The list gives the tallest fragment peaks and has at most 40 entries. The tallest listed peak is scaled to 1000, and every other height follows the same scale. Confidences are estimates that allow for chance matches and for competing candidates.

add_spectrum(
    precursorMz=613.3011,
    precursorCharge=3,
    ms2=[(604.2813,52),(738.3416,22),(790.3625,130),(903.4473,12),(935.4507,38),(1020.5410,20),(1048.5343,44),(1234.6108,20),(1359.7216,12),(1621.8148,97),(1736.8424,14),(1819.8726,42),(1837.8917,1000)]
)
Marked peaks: 604.2813 y4; 790.3625 y5 +W; 903.4473 y6 +I; 1359.7216 y9 +KNK[+86.0368]; 1621.8148 y11 +FD; 1736.8424 y12 +D; 935.4507 b7; 1048.5343 b8 +I; 1234.6108 b9 +W; 1020.5410 a8; 1837.8917 parent
Candidate sequences: {"TDFDKNK[+86.0368]IWYEHR": "likely", "TDFDK[+86.0368]NKIWYEHR": "long shot"}
The site of the modification is ambiguous.
From protein: Isocitrate dehydrogenase [NADP], mitochondrial (Idh2, P54071)
Organism: Mus musculus

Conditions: The sample derives from Mus musculus. Recorded for this sample: material: kidney. The proteins underwent trypsin digestion. The spectra were recorded on timsTOF Pro. The software merged each recognised isotope cluster into one peak at charge 1.